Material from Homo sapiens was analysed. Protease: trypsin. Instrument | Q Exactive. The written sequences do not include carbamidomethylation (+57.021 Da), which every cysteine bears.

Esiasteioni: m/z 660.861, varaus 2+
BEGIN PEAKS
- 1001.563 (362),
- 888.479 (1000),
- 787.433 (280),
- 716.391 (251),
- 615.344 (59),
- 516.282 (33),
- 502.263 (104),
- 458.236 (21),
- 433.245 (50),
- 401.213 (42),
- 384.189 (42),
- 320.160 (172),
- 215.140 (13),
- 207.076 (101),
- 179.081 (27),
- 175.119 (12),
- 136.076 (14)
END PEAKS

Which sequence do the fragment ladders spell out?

From precursor m/z 660.861 and charge 2+, the neutral mass comes to 1319.707 Da.

y series, C-terminal residue first, counted from water plus a proton (19.018):
y1 175.119: +156.101 = R
y3 401.213: +226.094 = a gap, perhaps E + P
y4 502.263: +101.050 = T
y5 615.344: +113.081 = L/I
y6 716.391: +101.047 = T
y7 787.433: +71.042 = A
y8 888.479: +101.046 = T
y9 1001.563: +113.084 = L/I
Gap between the last y ion and the whole peptide (MH+): 319.15 = a gap, perhaps R + Y

Beginning at a proton (1.007), read the b ions from the N-terminus:
b1 207.076: +206.069 = Y with the terminal +43.01
b2 320.160: +113.084 = L/I
b3 433.245: +113.085 = L/I

Reading, N- to C-terminus: (+43.01)-YLLTATLT<gap 226.094>R (unresolved stretches are given as masses). L stands for leucine or isoleucine, which have the same mass.

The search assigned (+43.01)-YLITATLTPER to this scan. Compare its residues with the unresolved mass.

226.094: PE, 226.095 by calculation
Peptide mass: 1319.709 Da (calculated).

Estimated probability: 85%
Peak identities: 136.076 immonium Y, 175.119 y_1, 179.081 a_1, 207.076 b_1, 215.140 int. IT, 320.160 b_2, 384.189 y_3-17, 401.213 y_3, 433.245 b_3, 502.263 y_4, 516.282 b_4-18, 615.344 y_5, 716.391 y_6, 787.433 y_7, 888.479 y_8, 1001.563 y_9